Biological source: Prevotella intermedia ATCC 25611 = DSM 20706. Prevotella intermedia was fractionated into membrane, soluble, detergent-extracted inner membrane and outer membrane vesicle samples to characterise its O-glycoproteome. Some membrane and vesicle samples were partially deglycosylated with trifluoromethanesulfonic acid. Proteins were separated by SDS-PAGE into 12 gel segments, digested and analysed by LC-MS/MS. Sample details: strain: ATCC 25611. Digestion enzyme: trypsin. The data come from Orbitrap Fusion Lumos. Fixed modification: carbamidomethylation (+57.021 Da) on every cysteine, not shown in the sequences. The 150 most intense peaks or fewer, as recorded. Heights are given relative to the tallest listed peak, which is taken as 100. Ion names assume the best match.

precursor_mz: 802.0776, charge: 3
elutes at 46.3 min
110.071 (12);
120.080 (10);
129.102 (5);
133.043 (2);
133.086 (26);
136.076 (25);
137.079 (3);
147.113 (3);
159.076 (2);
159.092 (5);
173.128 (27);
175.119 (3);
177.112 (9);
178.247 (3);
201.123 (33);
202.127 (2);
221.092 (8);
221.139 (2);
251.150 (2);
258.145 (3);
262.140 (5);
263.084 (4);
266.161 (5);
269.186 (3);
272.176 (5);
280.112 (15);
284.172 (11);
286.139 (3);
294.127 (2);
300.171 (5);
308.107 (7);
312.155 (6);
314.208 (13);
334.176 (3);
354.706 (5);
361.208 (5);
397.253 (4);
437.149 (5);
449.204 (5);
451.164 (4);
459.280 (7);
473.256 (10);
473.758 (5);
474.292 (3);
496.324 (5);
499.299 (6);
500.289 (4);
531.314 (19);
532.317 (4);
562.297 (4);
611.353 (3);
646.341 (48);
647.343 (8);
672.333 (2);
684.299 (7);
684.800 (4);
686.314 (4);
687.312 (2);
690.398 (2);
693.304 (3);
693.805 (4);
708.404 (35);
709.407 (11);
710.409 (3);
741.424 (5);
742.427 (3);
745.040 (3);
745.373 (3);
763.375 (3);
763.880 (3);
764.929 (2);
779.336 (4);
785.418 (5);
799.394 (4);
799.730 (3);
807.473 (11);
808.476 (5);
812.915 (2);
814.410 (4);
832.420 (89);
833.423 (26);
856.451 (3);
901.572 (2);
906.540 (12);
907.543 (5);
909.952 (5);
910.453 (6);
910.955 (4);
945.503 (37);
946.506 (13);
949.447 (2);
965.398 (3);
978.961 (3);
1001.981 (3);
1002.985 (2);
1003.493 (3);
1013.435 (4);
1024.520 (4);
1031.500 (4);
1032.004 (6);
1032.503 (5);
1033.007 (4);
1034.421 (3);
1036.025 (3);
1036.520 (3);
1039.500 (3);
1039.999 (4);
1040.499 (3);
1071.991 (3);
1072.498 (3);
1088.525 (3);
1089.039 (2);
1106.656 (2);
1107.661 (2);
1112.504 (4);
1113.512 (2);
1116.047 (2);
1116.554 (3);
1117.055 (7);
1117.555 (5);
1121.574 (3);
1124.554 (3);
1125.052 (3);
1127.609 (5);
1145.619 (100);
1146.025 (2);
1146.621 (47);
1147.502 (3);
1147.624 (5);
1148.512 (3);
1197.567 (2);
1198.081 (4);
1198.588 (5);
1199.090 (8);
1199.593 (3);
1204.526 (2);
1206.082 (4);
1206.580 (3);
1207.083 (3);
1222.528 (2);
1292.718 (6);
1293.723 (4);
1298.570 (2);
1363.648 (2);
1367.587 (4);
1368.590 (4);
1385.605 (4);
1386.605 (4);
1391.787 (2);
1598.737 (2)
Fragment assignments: y1 at 147.11 | y2 at 284.17 | y3 at 397.25 | y4 at 496.32 | y5 at 611.35 | y6 at 708.40 | y6 2+ at 354.71 | y7 at 807.47 | y8 at 906.54 | y10 at 1106.66 | y12 at 1292.72 | y13 at 1391.79 | y14 2+ at 764.93 | y18 2+ at 1036.03 | b2 at 221.09 | b3 at 334.18 | b4 at 449.20 | b8 at 1013.44 | b9 at 1112.50 | b11 at 1298.57 | b12 at 1385.61 | b12 2+ at 693.30 | y1-H2O at 129.10 | y2-H2O at 266.16 | y6-H2O at 690.40 | b12-H2O at 1367.59 | b12-H2O 2+ at 684.30 | int. GID at 286.14 | int. VPD at 312.16 | int. PDVIH at 562.30 | immonium H at 110.07 | immonium Y at 136.08 | immonium Y iso1 at 137.08 | b12-H2O 2+ iso1 at 684.80 | b12 2+ iso1 at 693.81 | y6 iso1 at 709.41 | y6 iso2 at 710.41 | y7 iso1 at 808.48 | y8 iso1 at 907.54 | y18 2+ iso1 at 1036.52 | y10 iso1 at 1107.66 | b9 iso1 at 1113.51 | y12 iso1 at 1293.72 | b12-H2O iso1 at 1368.59 | b12 iso1 at 1386.61
Possible peptides: {"YGIDYYTHVGESIVVPDVIHK": "confident, 99%"}
PTMs: none; Formula: C112H166N26O33; Calculated mass: 2403.2111 Da; Share of listed intensity explained: 24%; Bonds covered: 16 of 20; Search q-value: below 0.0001